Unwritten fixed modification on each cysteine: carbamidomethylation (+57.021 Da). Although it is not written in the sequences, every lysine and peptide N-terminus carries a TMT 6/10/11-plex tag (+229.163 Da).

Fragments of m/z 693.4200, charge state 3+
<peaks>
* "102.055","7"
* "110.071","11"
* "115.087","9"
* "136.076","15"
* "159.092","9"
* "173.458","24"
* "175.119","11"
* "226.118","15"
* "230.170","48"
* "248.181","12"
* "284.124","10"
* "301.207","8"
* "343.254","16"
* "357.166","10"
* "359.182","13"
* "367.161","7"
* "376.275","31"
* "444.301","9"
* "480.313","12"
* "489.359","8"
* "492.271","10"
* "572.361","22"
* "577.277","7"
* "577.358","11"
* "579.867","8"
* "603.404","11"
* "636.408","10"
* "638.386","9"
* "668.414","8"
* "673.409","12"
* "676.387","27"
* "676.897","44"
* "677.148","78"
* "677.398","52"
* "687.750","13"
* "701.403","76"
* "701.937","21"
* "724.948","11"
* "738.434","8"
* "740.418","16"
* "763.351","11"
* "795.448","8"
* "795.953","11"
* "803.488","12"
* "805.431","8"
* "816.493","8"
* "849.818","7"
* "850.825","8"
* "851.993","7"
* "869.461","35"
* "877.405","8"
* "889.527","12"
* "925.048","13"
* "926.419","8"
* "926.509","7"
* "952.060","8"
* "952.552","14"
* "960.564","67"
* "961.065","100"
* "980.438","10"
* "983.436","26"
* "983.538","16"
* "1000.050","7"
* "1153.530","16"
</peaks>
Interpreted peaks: 376.275 = y1 +K, 489.359 = y2 +I, 603.404 = y3 +N, 803.488 = y5 +AE, 701.937 = y8++ +ELK, 889.527 = y11++ +FLD, 301.207 = b1 +A, 676.387 = b4 +FLD, 805.431 = b5 +E, 638.386 = b7++ +LK, 738.434 = b9++ +AE, 795.448 = b10++ +N, 851.993 = b11++ +I, 572.361 = y6-NH3++, 687.750 = parent-NH3+++, 102.055 = imm E, 230.170 = tag ion, 795.953 = b10++ isotope
Sequence: AFLDELKAENIK (99%)
PTMs: only the fixed ones
Calculated mass: 2077.2392 Da
Mass error: -0.5 ppm
Backbone bonds with an ion: 7 of 11
From protein: Glutamate carboxypeptidase 2 (FOLH1, Q04609)

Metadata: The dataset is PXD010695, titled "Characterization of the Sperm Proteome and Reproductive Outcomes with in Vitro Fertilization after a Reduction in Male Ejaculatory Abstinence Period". The sample analysed here came from Homo sapiens. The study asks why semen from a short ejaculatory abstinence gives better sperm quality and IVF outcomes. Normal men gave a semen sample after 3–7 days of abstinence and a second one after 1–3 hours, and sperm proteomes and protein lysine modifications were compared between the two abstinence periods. The sample: material: sperm from semen; clinical group: normal. The digestion used trypsin. Tandem mass spectra were obtained on Orbitrap Fusion by means of HCD fragmentation.